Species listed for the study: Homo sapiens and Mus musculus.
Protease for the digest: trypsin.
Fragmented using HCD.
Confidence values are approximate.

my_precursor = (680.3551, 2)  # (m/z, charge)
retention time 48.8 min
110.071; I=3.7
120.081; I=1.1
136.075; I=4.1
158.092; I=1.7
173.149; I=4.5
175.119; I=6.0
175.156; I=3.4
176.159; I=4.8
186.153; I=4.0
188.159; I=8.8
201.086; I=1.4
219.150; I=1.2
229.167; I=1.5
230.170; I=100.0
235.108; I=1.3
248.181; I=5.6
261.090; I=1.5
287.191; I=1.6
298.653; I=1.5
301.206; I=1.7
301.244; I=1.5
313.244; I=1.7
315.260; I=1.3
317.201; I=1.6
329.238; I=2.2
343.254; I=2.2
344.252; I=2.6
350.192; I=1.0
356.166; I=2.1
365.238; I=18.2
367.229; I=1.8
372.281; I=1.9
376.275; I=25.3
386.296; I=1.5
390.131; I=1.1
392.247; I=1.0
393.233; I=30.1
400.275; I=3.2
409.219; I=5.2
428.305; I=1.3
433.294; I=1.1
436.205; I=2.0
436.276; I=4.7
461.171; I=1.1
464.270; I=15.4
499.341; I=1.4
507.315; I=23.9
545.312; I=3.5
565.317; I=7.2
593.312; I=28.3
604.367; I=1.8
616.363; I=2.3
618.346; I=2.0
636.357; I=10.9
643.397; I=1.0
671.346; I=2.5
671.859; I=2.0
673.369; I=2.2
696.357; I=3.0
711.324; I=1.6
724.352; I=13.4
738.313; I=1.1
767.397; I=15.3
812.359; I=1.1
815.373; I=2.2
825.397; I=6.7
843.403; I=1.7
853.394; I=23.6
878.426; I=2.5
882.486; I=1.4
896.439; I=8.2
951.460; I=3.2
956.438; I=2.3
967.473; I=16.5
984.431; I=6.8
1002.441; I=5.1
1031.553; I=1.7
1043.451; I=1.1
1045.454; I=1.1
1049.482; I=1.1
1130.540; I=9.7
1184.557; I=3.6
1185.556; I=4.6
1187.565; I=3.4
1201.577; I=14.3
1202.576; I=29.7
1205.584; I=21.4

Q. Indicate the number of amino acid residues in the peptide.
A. Peptide length = 7 residues.

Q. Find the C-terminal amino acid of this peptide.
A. Residue: lysine (K).

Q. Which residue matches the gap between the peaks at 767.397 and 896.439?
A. Subtraction gives 129.042, which matches the residue mass of glutamate (E) (129.043).

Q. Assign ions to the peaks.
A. y1 at 376.275, y2 at 507.315, y3 at 636.357, y4 at 767.397, y5 at 896.439, y6 at 967.473, b1 at 393.233, b2 at 464.270, b3 at 593.312, b4 at 724.352, b5 at 853.394, b6 at 984.431, y3-H2O at 618.346, y5-H2O at 878.426, a1 at 365.238, a2 at 436.276, a3 at 565.317, a4 at 696.357, a5 at 825.397, a6 at 956.438, precursor-H2O++ at 671.346, int AE at 201.086, int EM at 261.090, int EME at 390.131, int AEME at 461.171, imm Y at 136.075, whole tag at 230.170

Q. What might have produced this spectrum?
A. (tmt)-YAEMEMK(tmt)
Estimated confidence: confident, 99%
Competing matches: none in contention

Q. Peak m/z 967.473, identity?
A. At m/z 967.473 the ion is y6, which denotes the last 6 residues (AEMEMK), charge 1+.

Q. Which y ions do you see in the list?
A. y1, y2, y3, y4, y5 and y6.

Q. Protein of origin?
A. Crooked neck-like protein 1 (CRNKL1, Q9BZJ0, Homo sapiens), residues 282 to 288 (not unique: other genes encoding it, 1).

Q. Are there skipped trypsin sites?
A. There are none.